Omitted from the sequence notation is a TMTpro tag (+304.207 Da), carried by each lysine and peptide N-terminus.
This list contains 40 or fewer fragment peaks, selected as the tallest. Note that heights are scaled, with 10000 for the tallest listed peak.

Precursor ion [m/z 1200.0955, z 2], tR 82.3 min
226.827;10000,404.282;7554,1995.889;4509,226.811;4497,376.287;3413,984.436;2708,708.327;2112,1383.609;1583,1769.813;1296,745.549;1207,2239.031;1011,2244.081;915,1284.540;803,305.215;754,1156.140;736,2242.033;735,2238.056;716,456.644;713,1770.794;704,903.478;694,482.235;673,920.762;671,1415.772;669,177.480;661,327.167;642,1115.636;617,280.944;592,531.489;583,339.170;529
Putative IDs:
1. VPESWIVQGDFEPESGYR (highly likely, 90%)
PTMs: only the fixed ones
Calculated mass: 2398.1766 Da
Precursor mass error: -0.1 ppm
Share of listed intensity explained: 52%
Bond coverage: 8 of 17
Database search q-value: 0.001
Measured neutral mass: 2398.176 Da
Residues the ladder does not order: P2-E3, S4-W5, Q8-D10, F11-E12, P13-E14, S15-R18
Peak annotations: y4 = 482.24 | y6 +PE = 708.33 | y8 +FE = 984.44 | y11 +QGD = 1284.54 | y12 +V = 1383.61 | y15 +SWI = 1769.81 | y17 +PE = 1995.89 | b1 +V = 404.28 | b5 = 903.48 | b7 +IV = 1115.64 | b10 +QGD = 1415.77 | a1 = 376.29 | tag ion = 305.22

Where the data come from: Enzyme used for proteolysis: trypsin. Acquisition was done on Orbitrap Fusion Lumos.